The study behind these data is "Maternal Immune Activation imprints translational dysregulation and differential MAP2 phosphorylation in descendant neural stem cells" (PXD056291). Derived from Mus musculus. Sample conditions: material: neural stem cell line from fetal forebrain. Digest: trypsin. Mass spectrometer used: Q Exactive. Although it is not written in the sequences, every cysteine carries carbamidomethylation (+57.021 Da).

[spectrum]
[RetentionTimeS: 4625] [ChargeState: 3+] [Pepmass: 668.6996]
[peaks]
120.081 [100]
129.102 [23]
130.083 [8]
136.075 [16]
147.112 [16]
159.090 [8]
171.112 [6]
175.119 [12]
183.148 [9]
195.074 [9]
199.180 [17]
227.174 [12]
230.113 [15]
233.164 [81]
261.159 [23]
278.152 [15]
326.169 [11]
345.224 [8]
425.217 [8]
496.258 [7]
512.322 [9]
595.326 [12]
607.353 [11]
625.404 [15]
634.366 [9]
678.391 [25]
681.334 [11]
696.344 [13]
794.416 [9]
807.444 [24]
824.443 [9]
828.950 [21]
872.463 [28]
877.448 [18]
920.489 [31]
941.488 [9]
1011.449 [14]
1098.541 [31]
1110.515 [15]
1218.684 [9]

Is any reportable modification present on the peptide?
No, none to report.

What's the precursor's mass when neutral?
Computed: 2003.077 Da. Method: (m/z − 1.00728) × 3.

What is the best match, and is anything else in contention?
FISPFGHGLKPLDVAFMK
Certainty: 0.99

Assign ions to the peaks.
147.11 is y1, 278.15 is y2, 425.22 is y3, 496.26 is y4, 595.33 is y5, 920.49 is y8, 1218.68 is y11, 828.95 is y15(2+), 872.46 is y16(2+), 261.16 is b2, 129.10 is y1-18, 233.16 is a2, 171.11 is internal GL, 326.17 is internal PLD, 120.08 is imm(F)

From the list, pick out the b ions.
b2.